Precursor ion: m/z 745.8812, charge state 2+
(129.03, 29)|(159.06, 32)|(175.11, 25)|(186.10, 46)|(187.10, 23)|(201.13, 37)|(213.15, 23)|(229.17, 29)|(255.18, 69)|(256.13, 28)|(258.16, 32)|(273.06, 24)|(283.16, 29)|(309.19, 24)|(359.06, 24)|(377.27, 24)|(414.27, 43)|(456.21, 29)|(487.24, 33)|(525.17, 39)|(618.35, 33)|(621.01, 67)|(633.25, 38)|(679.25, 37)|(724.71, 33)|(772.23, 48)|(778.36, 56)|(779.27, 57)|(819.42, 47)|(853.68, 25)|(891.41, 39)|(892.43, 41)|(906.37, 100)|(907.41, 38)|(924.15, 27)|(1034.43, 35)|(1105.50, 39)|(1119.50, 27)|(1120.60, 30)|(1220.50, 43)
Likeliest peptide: ANSVDILC[Carbamidomethyl]LQETK
Confidence in the match: 99%
Mass error: +2.1 ppm; Explained intensity: 25%; Backbone bonds with an ion: 8 of 12; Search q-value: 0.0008; Protein match: Exodeoxyribonuclease III (Tery_3564, Q10YM6); Location: 24-36; Observed mass: 1489.748 Da; Stretches of unproven order: A1-N2, L9-Q10, E11-K13
Fragment matches: 377.27: y3+; 618.35: y5+; 778.36: y6+; 891.41: y7+; 1119.50: y9+; 186.10: b2+; 273.06: b3+; 487.24: b5+; 129.03: y1-H2O+; 255.18: b3-H2O+

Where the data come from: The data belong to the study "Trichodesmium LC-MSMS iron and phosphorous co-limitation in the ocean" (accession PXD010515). The sample derives from Trichodesmium erythraeum IMS101. Conditions of this sample: strain: IMS101. Digestion enzyme: trypsin. The instrument in this experiment was Orbitrap Fusion. Fragment m/z values are accurate only to about 0.5.